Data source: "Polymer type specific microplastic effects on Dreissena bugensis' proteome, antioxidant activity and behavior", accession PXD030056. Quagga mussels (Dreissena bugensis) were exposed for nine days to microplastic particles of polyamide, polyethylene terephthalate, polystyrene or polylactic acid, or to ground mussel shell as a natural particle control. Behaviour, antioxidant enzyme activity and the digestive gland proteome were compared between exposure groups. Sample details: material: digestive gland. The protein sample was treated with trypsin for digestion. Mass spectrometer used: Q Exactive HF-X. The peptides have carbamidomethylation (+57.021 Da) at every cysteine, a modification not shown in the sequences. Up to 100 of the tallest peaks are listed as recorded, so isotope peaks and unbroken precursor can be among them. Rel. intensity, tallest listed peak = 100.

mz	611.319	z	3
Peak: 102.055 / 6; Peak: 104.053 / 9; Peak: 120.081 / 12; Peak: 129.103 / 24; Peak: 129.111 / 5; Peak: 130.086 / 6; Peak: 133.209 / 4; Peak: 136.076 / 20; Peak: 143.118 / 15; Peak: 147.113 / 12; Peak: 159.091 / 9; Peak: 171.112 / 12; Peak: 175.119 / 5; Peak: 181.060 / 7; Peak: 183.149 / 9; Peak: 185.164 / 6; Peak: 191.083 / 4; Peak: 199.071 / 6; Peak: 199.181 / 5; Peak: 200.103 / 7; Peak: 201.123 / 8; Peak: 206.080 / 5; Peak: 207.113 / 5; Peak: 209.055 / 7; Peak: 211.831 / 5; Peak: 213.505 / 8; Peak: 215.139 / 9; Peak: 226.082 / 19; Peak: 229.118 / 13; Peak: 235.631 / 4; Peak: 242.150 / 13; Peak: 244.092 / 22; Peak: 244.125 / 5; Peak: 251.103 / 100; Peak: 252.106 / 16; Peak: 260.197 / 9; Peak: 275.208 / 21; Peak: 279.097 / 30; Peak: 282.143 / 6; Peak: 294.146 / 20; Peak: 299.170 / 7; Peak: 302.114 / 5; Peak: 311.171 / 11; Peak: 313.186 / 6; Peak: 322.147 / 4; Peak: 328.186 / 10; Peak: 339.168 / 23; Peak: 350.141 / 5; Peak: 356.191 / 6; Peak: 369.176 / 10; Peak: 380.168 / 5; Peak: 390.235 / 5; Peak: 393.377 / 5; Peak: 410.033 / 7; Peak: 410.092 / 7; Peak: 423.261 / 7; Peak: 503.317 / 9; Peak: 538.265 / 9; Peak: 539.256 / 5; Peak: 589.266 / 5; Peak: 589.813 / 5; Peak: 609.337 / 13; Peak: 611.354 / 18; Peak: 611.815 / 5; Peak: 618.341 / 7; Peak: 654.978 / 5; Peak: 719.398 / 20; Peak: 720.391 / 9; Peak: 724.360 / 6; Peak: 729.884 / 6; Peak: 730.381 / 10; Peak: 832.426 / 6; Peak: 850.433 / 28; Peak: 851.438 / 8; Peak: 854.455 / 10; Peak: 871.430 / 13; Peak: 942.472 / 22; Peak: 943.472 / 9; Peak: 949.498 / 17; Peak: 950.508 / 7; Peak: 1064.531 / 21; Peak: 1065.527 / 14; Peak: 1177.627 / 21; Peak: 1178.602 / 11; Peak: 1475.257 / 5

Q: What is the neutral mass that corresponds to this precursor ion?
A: Multiplying (m/z − 1.00728) by 3 gives a neutral mass of 1830.935 Da.

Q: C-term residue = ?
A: Lysine [K].

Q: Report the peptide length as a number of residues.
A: Residue count: 16.

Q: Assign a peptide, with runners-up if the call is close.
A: ENLQAVLDVMTDLDKK
Match probability: 0.99

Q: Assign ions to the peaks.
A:
- a1, 102.055
- imm(M), 104.053
- y1-18, 129.103
- y1-17, 130.086
- y1, 147.113
- b2-18, 226.082
- b2, 244.092
- y2, 275.208
- int. QAV, 299.170
- int. LQA, 313.186
- int. VLD, 328.186
- b3-18, 339.168
- int. NLQ, 356.191
- y3, 390.235
- y4, 503.317
- b5-18, 538.265
- y5, 618.341
- y6, 719.398
- y13-17(2+), 729.884
- y7-18, 832.426
- y7, 850.433
- y7 M+1, 851.438
- y8, 949.498
- y8 M+1, 950.508
- y9, 1064.531
- y9 M+1, 1065.527
- y10, 1177.627

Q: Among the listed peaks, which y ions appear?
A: y1, y2, y3, y4, y5, y6, y7, y8, y9 and y10.

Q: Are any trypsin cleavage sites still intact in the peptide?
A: 1 found, after K15.

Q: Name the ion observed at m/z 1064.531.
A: The peak at m/z 1064.531 belongs to y9, i.e. the last 9 residues (DVMTDLDKK), charge 1+.

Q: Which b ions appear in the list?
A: b2.